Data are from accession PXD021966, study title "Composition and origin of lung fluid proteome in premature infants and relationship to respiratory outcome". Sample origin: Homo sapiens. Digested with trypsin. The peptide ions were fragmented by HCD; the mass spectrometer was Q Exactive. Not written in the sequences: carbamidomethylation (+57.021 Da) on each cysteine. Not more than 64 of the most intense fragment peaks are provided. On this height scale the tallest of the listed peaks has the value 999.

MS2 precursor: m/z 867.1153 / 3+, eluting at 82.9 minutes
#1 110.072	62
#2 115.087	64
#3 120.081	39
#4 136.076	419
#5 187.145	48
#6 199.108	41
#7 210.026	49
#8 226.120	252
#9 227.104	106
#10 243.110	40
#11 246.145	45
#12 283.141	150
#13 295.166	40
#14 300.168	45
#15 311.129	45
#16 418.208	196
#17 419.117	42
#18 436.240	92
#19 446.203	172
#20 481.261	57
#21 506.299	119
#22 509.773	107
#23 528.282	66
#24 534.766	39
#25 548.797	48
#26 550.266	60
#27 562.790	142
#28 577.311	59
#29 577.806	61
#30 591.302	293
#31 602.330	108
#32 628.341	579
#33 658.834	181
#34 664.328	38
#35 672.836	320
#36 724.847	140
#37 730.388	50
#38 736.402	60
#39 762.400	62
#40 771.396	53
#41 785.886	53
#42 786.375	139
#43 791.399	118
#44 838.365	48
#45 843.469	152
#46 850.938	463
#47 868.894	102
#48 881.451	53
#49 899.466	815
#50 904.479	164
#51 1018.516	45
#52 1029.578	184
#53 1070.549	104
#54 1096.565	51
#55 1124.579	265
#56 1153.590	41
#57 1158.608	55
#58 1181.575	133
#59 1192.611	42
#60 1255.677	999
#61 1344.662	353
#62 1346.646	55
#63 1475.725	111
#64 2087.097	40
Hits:
1. HKLDELYPQGYPESVIQHLGYL | firm
Chemical formula: C121H179N29O35; Bonds covered: 11 of 21; Protein's organism: Homo sapiens; Cleavage: one end was not made by the enzyme; Order not shown by the fragments: H1-L6, P8-Q9, S14-V15, H18-G20, Y21-L22
Explained peaks:
#1 110.072	62 <Imm-H>
#2 115.087	64 <n/a>
#3 120.081	39 <n/a>
#4 136.076	419 <Imm-Y>
#5 187.145	48 <n/a>
#6 199.108	41 <internal PE-CO>
#7 210.026	49 <n/a>
#8 226.120	252 <internal PQ>
#9 227.104	106 <internal PE>
#10 243.110	40 <n/a>
#11 246.145	45 <n/a>
#12 283.141	150 <internal PQG>
#13 295.166	40 <y(2)>
#14 300.168	45 <n/a>
#15 311.129	45 <n/a>
#16 418.208	196 <n/a>
#17 419.117	42 <n/a>
#18 436.240	92 <n/a>
#19 446.203	172 <internal YPQG>
#20 481.261	57 <n/a>
#21 506.299	119 <n/a>
#22 509.773	107 <n/a>
#23 528.282	66 <n/a>
#24 534.766	39 <n/a>
#25 548.797	48 <n/a>
#26 550.266	60 <n/a>
#27 562.790	142 <b(9)++>
#28 577.311	59 <n/a>
#29 577.806	61 <n/a>
#30 591.302	293 <b(10)++>
#31 602.330	108 <y(5)>
#32 628.341	579 <y(11)++>
#33 658.834	181 <n/a>
#34 664.328	38 <b(11)-NH3++>
#35 672.836	320 <b(11)++>
#36 724.847	140 <n/a>
#37 730.388	50 <y(6)>
#38 736.402	60 <b(6)>
#39 762.400	62 <n/a>
#40 771.396	53 <n/a>
#41 785.886	53 <b(13)++>
#42 786.375	139 <n/a>
#43 791.399	118 <n/a>
#44 838.365	48 <n/a>
#45 843.469	152 <y(7)>
#46 850.938	463 <y(15)++>
#47 868.894	102 <n/a>
#48 881.451	53 <b(7)-H2O>
#49 899.466	815 <b(7)>
#50 904.479	164 <n/a>
#51 1018.516	45 <n/a>
#52 1029.578	184 <y(9)>
#53 1070.549	104 <n/a>
#54 1096.565	51 <n/a>
#55 1124.579	265 <b(9)>
#56 1153.590	41 <n/a>
#57 1158.608	55 <y(10)>
#58 1181.575	133 <n/a>
#59 1192.611	42 <n/a>
#60 1255.677	999 <y(11)>
#61 1344.662	353 <b(11)>
#62 1346.646	55 <n/a>
#63 1475.725	111 <n/a>
#64 2087.097	40 <n/a>